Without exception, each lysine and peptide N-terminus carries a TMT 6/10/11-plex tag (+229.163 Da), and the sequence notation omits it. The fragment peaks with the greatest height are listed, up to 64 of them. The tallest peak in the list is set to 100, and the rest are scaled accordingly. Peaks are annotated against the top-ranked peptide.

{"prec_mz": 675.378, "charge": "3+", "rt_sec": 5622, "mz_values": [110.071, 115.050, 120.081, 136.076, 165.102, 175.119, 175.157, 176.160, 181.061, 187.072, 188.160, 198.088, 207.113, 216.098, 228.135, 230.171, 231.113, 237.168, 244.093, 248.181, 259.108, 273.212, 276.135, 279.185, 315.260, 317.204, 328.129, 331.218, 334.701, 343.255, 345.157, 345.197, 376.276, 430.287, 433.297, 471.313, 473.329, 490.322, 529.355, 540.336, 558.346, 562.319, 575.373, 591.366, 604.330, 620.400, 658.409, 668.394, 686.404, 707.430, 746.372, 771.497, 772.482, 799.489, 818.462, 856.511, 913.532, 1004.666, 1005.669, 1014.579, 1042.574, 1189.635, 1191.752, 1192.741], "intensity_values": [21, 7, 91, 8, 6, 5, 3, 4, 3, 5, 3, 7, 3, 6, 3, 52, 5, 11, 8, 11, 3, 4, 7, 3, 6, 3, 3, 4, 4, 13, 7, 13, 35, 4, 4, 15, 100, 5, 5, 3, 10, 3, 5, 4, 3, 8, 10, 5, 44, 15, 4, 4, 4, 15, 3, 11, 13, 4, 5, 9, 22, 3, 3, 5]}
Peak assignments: 115.050 [internal GG]; 120.081 [imm. F]; 187.072 [internal GE]; 198.088 [internal QS-H2O]; 216.098 [internal QS]; 228.135 [internal IGG]; 230.171 [whole tag]; 237.168 [y(2)²⁺]; 244.093 [internal GGE]; 276.135 [internal FQ]; 315.260 [a(1)]; 343.255 [b(1)]; 376.276 [y(1)]; 471.313 [b(2)]; 473.329 [y(2)]; 540.336 [b(3)-H2O]; 558.346 [b(3)]; 620.400 [y(3)]; 658.409 [a(4)]; 668.394 [b(4)-H2O]; 686.404 [b(4)]; 707.430 [y(4)]; 771.497 [a(5)]; 799.489 [b(5)]; 818.462 [y(5)-NH3]; 856.511 [b(6)]; 913.532 [b(7)]; 1014.579 [a(8)]; 1042.574 [b(8)]; 1189.635 [b(9)]
Proposed sequence: IQSQIGGEFQSFPK - 50% or LQSQIGGEFQSFPK - 50%
The sequence fits with Ile and with Leu.
Observed mass: 2023.112 Da

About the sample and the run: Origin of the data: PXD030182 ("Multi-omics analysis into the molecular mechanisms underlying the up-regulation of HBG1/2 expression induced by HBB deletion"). Biological source: Homo sapiens. Conditions of this sample: strain: HUDEP2; material: cells; mixed conditions: wild type and HBB knockout. enzyme=trypsin. Tandem mass spectra were obtained on LTQ Orbitrap by means of HCD fragmentation.